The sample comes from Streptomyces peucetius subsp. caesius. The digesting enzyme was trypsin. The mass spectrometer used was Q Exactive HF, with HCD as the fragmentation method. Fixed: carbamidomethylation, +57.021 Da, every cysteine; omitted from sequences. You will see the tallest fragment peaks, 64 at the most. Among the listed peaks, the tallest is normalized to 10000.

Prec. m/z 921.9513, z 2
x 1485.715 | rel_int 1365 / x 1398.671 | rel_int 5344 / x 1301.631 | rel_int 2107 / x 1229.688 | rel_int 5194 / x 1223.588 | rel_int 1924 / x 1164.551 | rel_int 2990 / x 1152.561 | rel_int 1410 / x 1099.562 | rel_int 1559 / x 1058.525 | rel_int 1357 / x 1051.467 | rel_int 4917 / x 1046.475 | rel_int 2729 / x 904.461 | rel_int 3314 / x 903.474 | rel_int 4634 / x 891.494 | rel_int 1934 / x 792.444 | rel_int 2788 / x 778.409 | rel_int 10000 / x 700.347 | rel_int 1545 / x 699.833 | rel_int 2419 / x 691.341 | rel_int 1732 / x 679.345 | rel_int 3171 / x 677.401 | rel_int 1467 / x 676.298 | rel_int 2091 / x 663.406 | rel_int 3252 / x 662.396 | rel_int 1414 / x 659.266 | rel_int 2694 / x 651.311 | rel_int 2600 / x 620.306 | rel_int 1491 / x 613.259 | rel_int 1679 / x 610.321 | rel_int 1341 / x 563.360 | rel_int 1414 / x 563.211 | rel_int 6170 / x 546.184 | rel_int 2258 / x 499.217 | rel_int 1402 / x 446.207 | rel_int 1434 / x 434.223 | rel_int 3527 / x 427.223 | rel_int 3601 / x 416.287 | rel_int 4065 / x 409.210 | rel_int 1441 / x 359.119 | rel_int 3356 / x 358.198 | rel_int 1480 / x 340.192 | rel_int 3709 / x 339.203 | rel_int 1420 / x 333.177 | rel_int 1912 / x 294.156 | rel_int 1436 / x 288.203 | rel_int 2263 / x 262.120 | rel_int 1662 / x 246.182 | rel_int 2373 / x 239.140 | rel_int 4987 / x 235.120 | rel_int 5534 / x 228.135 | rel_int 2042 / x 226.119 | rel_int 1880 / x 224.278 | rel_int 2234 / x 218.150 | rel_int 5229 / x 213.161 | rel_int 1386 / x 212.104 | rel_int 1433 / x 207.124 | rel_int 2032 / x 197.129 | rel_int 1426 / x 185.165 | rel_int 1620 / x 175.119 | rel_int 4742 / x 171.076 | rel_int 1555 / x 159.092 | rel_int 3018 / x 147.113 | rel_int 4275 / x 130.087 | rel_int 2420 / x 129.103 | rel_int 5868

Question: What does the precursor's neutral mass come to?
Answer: From (m/z − 1.00728) × 2 we get 1841.888 Da.

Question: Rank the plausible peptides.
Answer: (+42.01)-TITSPHLGSSEAWTDAK - high

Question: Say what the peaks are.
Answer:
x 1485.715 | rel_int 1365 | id y14 / x 1398.671 | rel_int 5344 | id y13 / x 1301.631 | rel_int 2107 | id y12 / x 1229.688 | rel_int 5194 | id n/a / x 1223.588 | rel_int 1924 | id b12 / x 1164.551 | rel_int 2990 | id y11 / x 1152.561 | rel_int 1410 | id b11 / x 1099.562 | rel_int 1559 | id n/a / x 1058.525 | rel_int 1357 | id n/a / x 1051.467 | rel_int 4917 | id y10 / x 1046.475 | rel_int 2729 | id n/a / x 904.461 | rel_int 3314 | id n/a / x 903.474 | rel_int 4634 | id n/a / x 891.494 | rel_int 1934 | id n/a / x 792.444 | rel_int 2788 | id n/a / x 778.409 | rel_int 10000 | id n/a / x 700.347 | rel_int 1545 | id n/a / x 699.833 | rel_int 2419 | id y13++ / x 691.341 | rel_int 1732 | id y6 / x 679.345 | rel_int 3171 | id b6 / x 677.401 | rel_int 1467 | id n/a / x 676.298 | rel_int 2091 | id n/a / x 663.406 | rel_int 3252 | id n/a / x 662.396 | rel_int 1414 | id n/a / x 659.266 | rel_int 2694 | id n/a / x 651.311 | rel_int 2600 | id y12++ / x 620.306 | rel_int 1491 | id y5 / x 613.259 | rel_int 1679 | id n/a / x 610.321 | rel_int 1341 | id n/a / x 563.360 | rel_int 1414 | id n/a / x 563.211 | rel_int 6170 | id n/a / x 546.184 | rel_int 2258 | id n/a / x 499.217 | rel_int 1402 | id n/a / x 446.207 | rel_int 1434 | id n/a / x 434.223 | rel_int 3527 | id y4 / x 427.223 | rel_int 3601 | id b4-H2O / x 416.287 | rel_int 4065 | id n/a / x 409.210 | rel_int 1441 | id n/a / x 359.119 | rel_int 3356 | id n/a / x 358.198 | rel_int 1480 | id b3 / x 340.192 | rel_int 3709 | id b3-H2O / x 339.203 | rel_int 1420 | id n/a / x 333.177 | rel_int 1912 | id y3 / x 294.156 | rel_int 1436 | id n/a / x 288.203 | rel_int 2263 | id n/a / x 262.120 | rel_int 1662 | id n/a / x 246.182 | rel_int 2373 | id n/a / x 239.140 | rel_int 4987 | id b2-H2O / x 235.120 | rel_int 5534 | id n/a / x 228.135 | rel_int 2042 | id n/a / x 226.119 | rel_int 1880 | id n/a / x 224.278 | rel_int 2234 | id n/a / x 218.150 | rel_int 5229 | id y2 / x 213.161 | rel_int 1386 | id n/a / x 212.104 | rel_int 1433 | id n/a / x 207.124 | rel_int 2032 | id n/a / x 197.129 | rel_int 1426 | id n/a / x 185.165 | rel_int 1620 | id n/a / x 175.119 | rel_int 4742 | id n/a / x 171.076 | rel_int 1555 | id n/a / x 159.092 | rel_int 3018 | id immonium W / x 147.113 | rel_int 4275 | id y1 / x 130.087 | rel_int 2420 | id y1-NH3 / x 129.103 | rel_int 5868 | id y1-H2O